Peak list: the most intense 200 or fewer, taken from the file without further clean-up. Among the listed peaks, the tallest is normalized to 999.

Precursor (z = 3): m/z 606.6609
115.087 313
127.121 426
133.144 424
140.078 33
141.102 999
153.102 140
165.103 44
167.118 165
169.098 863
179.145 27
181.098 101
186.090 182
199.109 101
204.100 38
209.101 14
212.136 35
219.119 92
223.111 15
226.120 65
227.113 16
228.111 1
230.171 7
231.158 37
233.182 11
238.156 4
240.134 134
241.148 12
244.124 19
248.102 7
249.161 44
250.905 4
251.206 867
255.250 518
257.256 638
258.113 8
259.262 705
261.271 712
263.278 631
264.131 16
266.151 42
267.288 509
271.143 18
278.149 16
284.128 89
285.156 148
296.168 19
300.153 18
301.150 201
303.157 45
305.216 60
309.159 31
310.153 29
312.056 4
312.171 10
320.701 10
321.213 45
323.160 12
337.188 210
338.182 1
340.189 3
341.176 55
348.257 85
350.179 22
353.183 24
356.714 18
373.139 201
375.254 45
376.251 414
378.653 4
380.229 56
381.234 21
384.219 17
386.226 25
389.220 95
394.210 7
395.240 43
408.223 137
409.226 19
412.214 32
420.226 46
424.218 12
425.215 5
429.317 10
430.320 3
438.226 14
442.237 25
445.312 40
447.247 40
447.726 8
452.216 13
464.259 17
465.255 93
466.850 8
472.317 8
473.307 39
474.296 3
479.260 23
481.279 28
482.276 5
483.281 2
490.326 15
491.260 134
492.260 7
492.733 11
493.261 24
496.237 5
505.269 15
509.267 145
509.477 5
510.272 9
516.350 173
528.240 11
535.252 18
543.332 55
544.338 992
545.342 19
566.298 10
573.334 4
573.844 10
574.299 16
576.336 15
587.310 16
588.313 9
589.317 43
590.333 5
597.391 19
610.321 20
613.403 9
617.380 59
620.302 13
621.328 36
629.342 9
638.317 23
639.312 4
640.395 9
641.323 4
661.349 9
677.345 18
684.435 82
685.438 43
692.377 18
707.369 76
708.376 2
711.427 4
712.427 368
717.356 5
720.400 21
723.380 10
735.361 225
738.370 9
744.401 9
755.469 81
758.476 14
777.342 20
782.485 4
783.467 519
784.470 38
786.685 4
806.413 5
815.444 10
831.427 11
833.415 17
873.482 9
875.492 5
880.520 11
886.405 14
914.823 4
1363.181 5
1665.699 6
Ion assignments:
m/z 127.121: reporter
m/z 133.144: reporter
m/z 204.100: y2
m/z 240.134: internal APA
m/z 266.151: internal PAP
m/z 284.128: y3-NH3
m/z 301.150: y3
m/z 305.216: whole tag
m/z 337.188: internal PAPA
m/z 348.257: a1
m/z 376.251: b1
m/z 408.223: internal PAPAA
m/z 409.226: internal PAPAA iso1
m/z 445.312: a2
m/z 452.216: internal PEPQ
m/z 473.307: b2
m/z 509.267: internal PPAAAT
m/z 510.272: internal PPAAAT iso1
m/z 516.350: a3
m/z 544.338: b3
m/z 545.342: b3 iso1
m/z 684.435: a5
m/z 685.438: a5 iso1
m/z 712.427: b5
m/z 755.469: a6
m/z 783.467: b6
m/z 784.470: b6 iso1
m/z 880.520: b7
Possible peptides: {"[TMTpro]-APAPAAPPAAATPEPQG": "toss-up, 55%"}
Neutral mass: 1816.961 Da

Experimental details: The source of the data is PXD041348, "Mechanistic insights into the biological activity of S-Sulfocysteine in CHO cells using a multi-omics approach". Species of origin: Cricetulus griseus. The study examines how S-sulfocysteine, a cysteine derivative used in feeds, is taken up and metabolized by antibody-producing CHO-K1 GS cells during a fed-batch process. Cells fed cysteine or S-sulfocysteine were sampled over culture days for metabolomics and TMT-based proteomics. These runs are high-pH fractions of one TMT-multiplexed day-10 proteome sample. enzyme=trypsin. The experiment used timsTOF Pro as its mass spectrometer.